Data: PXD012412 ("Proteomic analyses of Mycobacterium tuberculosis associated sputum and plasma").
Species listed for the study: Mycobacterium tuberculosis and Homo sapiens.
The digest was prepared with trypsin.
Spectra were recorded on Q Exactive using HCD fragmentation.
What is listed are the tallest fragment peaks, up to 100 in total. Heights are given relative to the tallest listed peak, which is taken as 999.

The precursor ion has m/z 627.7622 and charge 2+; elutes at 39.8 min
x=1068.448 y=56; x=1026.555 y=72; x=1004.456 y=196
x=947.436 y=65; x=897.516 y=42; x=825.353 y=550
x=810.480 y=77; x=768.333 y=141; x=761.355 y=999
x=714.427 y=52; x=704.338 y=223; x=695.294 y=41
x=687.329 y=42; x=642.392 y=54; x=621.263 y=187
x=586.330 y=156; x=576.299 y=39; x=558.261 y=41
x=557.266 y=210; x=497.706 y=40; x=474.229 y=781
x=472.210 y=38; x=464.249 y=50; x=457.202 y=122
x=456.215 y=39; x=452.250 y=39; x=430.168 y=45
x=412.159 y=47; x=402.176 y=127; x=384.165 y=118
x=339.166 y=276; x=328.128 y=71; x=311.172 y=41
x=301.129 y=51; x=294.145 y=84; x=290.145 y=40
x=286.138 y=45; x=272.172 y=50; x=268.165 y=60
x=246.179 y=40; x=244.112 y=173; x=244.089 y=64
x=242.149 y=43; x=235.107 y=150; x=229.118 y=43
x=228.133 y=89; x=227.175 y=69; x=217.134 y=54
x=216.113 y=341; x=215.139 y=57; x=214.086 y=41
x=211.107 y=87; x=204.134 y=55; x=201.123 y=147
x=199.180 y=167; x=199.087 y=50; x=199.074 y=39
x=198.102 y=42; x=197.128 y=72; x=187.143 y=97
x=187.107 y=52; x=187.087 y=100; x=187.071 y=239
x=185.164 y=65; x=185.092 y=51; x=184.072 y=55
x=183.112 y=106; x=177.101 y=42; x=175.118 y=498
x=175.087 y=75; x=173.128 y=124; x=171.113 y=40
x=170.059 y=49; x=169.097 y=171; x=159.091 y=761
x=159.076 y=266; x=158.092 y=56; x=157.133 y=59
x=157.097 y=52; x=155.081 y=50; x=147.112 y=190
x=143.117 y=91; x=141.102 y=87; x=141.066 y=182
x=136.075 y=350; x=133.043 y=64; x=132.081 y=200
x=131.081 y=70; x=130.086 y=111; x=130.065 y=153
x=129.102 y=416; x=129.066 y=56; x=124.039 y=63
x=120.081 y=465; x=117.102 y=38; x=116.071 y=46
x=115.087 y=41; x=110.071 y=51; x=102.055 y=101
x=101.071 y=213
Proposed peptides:
1. GEGWGFM(+15.99)PSDR - confident, 99%
Modified residues: oxidation on M7
Formula: C54H75N15O18S
Precursor error: -2.9 ppm
Explained intensity: 48%
Backbone bonds with an ion: 8 of 10
Measured neutral mass: 1253.510 Da
Specificity: one end was not made by the enzyme
Annotated peaks: 761.36 is y7-64; 474.23 is y4; 159.09 is imm W; 825.35 is y7; 175.12 is y1; 120.08 is imm F; 159.08 is a2; 187.07 is b2; 704.34 is y6-64; 557.27 is y5-64; 1004.46 is y9-64; 621.26 is y5; 768.33 is y6; 402.18 is a4; 457.20 is y4-17; 102.06 is imm E; 947.44 is y8-64; 244.09 is b3; 158.09 is y1-17; 1068.45 is y9; 301.13 is GWG internal; 412.16 is b4-18; 430.17 is b4; 497.71 is y8-17^2; 290.15 is y2; 456.22 is y4-18